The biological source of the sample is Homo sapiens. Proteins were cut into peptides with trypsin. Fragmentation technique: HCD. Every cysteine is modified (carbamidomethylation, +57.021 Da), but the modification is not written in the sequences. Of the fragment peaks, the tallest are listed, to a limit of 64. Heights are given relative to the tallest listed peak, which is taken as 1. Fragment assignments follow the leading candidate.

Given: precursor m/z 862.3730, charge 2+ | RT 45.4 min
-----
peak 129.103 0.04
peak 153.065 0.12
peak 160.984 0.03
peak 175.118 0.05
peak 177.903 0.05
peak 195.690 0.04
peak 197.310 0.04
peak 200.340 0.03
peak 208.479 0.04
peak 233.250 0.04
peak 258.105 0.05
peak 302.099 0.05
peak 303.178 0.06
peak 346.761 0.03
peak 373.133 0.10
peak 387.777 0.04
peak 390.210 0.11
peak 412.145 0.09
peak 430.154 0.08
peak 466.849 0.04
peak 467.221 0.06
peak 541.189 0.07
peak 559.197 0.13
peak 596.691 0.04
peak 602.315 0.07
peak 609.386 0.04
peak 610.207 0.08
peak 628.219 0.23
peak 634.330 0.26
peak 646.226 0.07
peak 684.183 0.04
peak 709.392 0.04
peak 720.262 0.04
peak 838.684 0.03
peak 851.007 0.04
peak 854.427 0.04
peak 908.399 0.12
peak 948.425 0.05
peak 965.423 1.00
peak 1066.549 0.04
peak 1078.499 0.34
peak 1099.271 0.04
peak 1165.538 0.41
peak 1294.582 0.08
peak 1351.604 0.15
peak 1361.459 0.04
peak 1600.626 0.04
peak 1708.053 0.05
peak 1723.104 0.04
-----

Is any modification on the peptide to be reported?
Yes, it is modified: acetylation on the N-terminus.

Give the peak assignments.
175.118 y1, 303.178 y2, 390.210 y3, 634.330 y5, 908.399 y7, 965.423 y8, 1078.499 y9, 1165.538 y10, 1294.582 y11, 1351.604 y12, 258.105 b3, 373.133 b4, 430.154 b5, 559.197 b6, 646.226 b7, 153.065 b2-H2O, 412.145 b5-H2O, 541.189 b6-H2O, 628.219 b7-H2O, 302.099 internal DGE

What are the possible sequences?
[Acetyl]-AGSDGESIGNCPFSQR
Reliability: 99%

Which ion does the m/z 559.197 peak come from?
m/z 559.197 is assigned as b6, that is, the first 6 residues (AGSDGE), charge 1+.

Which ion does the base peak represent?
Assignment for m/z 965.423: y8, i.e. the last 8 residues (GNCPFSQR), charge 1+.